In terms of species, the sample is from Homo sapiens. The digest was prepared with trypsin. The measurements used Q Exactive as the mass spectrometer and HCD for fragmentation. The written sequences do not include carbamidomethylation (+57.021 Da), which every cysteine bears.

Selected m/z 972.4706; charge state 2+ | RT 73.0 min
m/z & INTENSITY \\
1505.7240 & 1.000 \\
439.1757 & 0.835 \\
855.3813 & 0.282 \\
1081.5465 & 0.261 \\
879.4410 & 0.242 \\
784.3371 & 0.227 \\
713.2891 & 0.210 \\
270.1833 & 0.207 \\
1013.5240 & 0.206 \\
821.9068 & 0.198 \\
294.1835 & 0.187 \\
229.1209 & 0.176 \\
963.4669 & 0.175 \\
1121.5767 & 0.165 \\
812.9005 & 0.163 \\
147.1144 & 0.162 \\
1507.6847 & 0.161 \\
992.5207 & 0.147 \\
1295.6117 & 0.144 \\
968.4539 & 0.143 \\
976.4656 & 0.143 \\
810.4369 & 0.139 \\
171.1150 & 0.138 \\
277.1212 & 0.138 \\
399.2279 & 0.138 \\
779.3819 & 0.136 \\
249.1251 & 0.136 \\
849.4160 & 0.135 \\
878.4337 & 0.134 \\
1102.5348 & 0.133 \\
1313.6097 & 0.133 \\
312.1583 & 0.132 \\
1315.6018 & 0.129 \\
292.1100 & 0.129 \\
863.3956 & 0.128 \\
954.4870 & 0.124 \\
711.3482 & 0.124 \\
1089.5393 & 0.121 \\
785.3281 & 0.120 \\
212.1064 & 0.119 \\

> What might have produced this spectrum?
{"DWHPNNVLLAAGSCDFK": "99%"}

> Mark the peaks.
- 147.1144: y1
- 294.1835: y2
- 713.2891: y6
- 784.3371: y7
- 855.3813: y8
- 968.4539: y9
- 1081.5465: y10
- 1505.7240: y14
- 821.9068: y15(2+)
- 439.1757: b3
- 863.3956: b7
- 976.4656: b8
- 1089.5393: b9
- 812.9005: y15-H2O(2+)
- 963.4669: p-H2O(2+)
- 212.1064: internal-PN

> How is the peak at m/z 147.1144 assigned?
The peak at m/z 147.1144 is y1: the last residue (K), charge 1+.